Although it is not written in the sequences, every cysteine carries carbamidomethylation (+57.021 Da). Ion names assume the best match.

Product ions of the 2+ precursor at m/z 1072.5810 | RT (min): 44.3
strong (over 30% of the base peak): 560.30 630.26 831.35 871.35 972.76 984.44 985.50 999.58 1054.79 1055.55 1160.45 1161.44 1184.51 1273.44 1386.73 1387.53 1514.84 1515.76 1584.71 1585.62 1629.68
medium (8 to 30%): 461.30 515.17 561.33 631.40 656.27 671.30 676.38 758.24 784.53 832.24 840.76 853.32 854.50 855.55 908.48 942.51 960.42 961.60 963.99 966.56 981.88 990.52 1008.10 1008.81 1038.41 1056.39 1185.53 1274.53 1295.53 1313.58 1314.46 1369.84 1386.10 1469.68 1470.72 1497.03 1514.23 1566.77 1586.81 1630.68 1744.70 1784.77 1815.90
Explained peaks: {"b5": 515.17, "y5": 560.30, "y5+i": 561.33, "b6": 630.26, "b6+i": 631.40, "b7": 758.24, "y8": 831.35, "y8+i": 832.24, "b8-H2O": 853.32, "b8-H2O+i": 854.50, "b8": 871.35, "y17²⁺": 908.48, "y9": 960.42, "y9+i": 961.60, "b9-H2O": 966.56, "y18²⁺": 972.76, "b9": 984.44, "b9+i": 985.50, "b19²⁺": 999.58, "b10-NH3": 1038.41, "b10": 1055.55, "b10+i": 1056.39, "y11": 1160.45, "y11+i": 1161.44, "b11": 1184.51, "b11+i": 1185.53, "y12": 1273.44, "y12+i": 1274.53, "b12-H2O": 1295.53, "b12": 1313.58, "b12+i": 1314.46, "y13": 1386.73, "b14": 1469.68, "y14": 1514.84, "y14+i": 1515.76, "b15-H2O": 1566.77, "b15": 1584.71, "b15+i": 1585.62, "y15": 1629.68, "y15+i": 1630.68, "y16": 1744.70, "b17": 1784.77, "y17": 1815.90}
Proposed sequence: SIKADDKLIAEEGVDSLNVK (very strong)
Modifications: none | Precursor error: +4.8 ppm | Matched intensity: 80% | Bond coverage: 15 of 19 | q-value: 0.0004 | Protein: Mitochondrial proton/calcium exchanger protein (LETM1, O95202) | Position in protein: 354-373 | Order taken from the database: S1-I2, G13-V14, S16-L17, N18-V19

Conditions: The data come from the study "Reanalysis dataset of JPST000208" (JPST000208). organism=Homo sapiens. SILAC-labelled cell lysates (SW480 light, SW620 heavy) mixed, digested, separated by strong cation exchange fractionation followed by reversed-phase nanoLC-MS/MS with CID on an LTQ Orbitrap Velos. Conditions of this sample: material: cultured cells; health: colorectal cancer; mixed cell lines: SW480 (non-metastatic) and SW620 (metastatic). Protein cleavage by trypsin. The mass spectrometer used for acquisition was LTQ Orbitrap Velos. Fragments were measured at unit resolution, so match them within 0.5 m/z.